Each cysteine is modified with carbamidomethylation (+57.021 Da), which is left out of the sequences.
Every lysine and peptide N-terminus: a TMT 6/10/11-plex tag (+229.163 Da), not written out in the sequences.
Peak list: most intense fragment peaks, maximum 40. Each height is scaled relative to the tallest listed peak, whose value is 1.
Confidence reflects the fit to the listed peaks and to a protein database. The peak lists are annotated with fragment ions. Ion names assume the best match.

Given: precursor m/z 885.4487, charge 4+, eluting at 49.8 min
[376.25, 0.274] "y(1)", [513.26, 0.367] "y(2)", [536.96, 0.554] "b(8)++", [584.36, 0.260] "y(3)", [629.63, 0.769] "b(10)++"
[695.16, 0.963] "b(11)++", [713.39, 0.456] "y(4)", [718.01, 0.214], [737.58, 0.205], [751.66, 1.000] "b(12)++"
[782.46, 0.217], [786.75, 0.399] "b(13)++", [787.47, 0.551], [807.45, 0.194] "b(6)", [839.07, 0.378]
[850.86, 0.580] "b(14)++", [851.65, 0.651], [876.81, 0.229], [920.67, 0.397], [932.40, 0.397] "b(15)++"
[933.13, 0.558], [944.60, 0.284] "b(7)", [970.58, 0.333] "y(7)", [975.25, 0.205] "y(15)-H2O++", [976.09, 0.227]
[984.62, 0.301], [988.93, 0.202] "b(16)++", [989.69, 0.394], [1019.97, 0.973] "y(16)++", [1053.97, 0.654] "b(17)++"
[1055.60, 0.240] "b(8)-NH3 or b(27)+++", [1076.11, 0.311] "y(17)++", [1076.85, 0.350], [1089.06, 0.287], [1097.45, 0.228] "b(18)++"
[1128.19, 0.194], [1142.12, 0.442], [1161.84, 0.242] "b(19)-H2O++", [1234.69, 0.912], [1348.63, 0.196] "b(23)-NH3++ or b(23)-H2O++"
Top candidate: AYAANSHQGQMLAQYIESFTQGSIEAHK, probability 0.99
Modifications: only the fixed ones
Chemical formula: C150[13C]8H242N40[15N]2O48S
Precursor mass error: -1.7 ppm
Intensity explained: 61%
Species: Homo sapiens
Precursor neutral mass: 3537.766 Da
Order not shown by the fragments: A1-S6, G9-Q10, F19-Q21, G22-I24

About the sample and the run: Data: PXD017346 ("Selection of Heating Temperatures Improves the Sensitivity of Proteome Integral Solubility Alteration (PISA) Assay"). The analysed material came from Homo sapiens. The sample: material: cell line lysate. The protease used was trypsin. The fragmentation method was CID, and the measurements were made on Orbitrap Fusion. Fragment m/z values are accurate only to about 0.5.